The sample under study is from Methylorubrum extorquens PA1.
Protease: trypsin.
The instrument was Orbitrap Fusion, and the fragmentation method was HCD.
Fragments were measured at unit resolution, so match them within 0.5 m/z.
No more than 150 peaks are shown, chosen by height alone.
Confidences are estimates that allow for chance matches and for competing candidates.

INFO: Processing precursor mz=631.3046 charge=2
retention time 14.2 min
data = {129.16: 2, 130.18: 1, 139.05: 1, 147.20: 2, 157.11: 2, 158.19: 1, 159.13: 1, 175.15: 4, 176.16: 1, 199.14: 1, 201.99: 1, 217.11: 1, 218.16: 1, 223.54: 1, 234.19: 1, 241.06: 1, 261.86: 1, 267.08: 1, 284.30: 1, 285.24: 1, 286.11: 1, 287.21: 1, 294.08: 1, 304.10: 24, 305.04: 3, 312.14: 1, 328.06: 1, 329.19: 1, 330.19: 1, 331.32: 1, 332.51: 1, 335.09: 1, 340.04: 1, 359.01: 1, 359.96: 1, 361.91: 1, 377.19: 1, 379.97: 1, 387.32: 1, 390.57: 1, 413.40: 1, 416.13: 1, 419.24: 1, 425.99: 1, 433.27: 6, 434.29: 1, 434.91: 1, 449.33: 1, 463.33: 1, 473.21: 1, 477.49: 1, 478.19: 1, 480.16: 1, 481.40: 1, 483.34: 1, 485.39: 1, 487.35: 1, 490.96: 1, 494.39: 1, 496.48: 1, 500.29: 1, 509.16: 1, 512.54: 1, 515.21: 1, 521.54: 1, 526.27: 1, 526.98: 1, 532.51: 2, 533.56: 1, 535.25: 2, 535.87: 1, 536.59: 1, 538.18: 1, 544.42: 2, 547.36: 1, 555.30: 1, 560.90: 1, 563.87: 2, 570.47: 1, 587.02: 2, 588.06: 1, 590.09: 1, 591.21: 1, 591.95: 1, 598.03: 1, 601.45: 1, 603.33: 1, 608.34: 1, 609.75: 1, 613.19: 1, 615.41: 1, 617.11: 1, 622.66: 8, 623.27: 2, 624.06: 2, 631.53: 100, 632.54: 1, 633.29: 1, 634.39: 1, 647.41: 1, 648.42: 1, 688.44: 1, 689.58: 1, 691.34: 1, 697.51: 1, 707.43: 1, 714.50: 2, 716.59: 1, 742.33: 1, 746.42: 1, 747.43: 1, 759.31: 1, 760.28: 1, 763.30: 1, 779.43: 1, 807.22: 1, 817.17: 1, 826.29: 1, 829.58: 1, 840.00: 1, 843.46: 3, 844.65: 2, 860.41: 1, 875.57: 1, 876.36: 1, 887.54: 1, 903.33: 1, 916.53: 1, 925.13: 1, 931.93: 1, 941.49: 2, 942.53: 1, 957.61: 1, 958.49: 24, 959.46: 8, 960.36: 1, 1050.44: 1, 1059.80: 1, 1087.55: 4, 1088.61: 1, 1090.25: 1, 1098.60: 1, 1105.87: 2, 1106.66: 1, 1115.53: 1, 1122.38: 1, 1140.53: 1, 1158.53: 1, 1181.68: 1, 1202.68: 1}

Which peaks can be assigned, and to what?
y(1) +R: 175.15
y(2) +E: 304.10
y(3) +D: 419.24
y(5) +VE: 647.41
b(5): 615.41
b(6) +V: 714.50
b(7) +E: 843.46
b(8) +D: 958.49
b(9) +E: 1087.55
y(1)-18: 157.11
b(8)-17: 941.49
b(9)-18^2+: 535.25
a(1): 129.16
prec-18^2+: 622.66
prec-17^2+: 623.27
y(5) isotope: 648.42
b(7) isotope: 844.65
b(8)-17 isotope: 942.53
b(8) isotope: 959.46
b(9) isotope: 1088.61

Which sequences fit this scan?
{"RTEVEVEDER": "99%"}

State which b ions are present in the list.
b5, b6, b7, b8 and b9.

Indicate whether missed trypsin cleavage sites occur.
Cleavage was missed after R1, for a total of 1.

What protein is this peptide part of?
YsnF/AvaK domain-containing protein (KEC54_21560, A0AAX3WEJ3), residues 271 to 280; the same sequence is also encoded elsewhere (other genes: 2).